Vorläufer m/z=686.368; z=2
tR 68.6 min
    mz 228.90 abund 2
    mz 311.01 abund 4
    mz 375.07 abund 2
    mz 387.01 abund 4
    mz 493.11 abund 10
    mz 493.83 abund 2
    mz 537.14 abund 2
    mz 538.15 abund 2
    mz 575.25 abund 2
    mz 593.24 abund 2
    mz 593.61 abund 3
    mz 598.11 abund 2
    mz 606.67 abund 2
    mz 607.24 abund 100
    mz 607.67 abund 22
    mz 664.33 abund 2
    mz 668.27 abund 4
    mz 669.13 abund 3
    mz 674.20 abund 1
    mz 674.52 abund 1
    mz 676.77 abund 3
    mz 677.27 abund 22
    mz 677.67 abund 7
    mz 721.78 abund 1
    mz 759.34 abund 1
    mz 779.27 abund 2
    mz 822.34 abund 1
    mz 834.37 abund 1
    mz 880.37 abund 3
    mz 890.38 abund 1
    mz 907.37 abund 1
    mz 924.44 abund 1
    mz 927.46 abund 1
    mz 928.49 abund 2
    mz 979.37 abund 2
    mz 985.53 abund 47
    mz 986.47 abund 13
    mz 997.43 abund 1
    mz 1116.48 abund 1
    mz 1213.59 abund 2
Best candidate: GTPMPEAITVLSR [secure]
Formula: C59H102N16O19S
Calculated monoisotopic mass: 1370.7228 Da
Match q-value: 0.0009
Precursor neutral mass: 1370.721 Da
Annotation:
    mz 228.90 abund 2 "?"
    mz 311.01 abund 4 "?"
    mz 375.07 abund 2 "?"
    mz 387.01 abund 4 "b4"
    mz 493.11 abund 10 "y9^2"
    mz 493.83 abund 2 "?"
    mz 537.14 abund 2 "?"
    mz 538.15 abund 2 "?"
    mz 575.25 abund 2 "y5"
    mz 593.24 abund 2 "?"
    mz 593.61 abund 3 "?"
    mz 598.11 abund 2 "?"
    mz 606.67 abund 2 "?"
    mz 607.24 abund 100 "y11^2"
    mz 607.67 abund 22 "?"
    mz 664.33 abund 2 "?"
    mz 668.27 abund 4 "?"
    mz 669.13 abund 3 "?"
    mz 674.20 abund 1 "?"
    mz 674.52 abund 1 "?"
    mz 676.77 abund 3 "?"
    mz 677.27 abund 22 "p-H2O^2"
    mz 677.67 abund 7 "?"
    mz 721.78 abund 1 "?"
    mz 759.34 abund 1 "?"
    mz 779.27 abund 2 "?"
    mz 822.34 abund 1 "?"
    mz 834.37 abund 1 "?"
    mz 880.37 abund 3 "b9-H2O"
    mz 890.38 abund 1 "?"
    mz 907.37 abund 1 "?"
    mz 924.44 abund 1 "?"
    mz 927.46 abund 1 "?"
    mz 928.49 abund 2 "?"
    mz 979.37 abund 2 "?"
    mz 985.53 abund 47 "y9"
    mz 986.47 abund 13 "y9 M+1"
    mz 997.43 abund 1 "b10"
    mz 1116.48 abund 1 "?"
    mz 1213.59 abund 2 "?"

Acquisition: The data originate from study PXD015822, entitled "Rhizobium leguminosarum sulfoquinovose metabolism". The sample was taken from Rhizobium cf. leguminosarum. Protease used: trypsin. Acquired on LTQ Orbitrap Elite with CID. Low-resolution MS/MS; allow 0.5 m/z on fragment masses.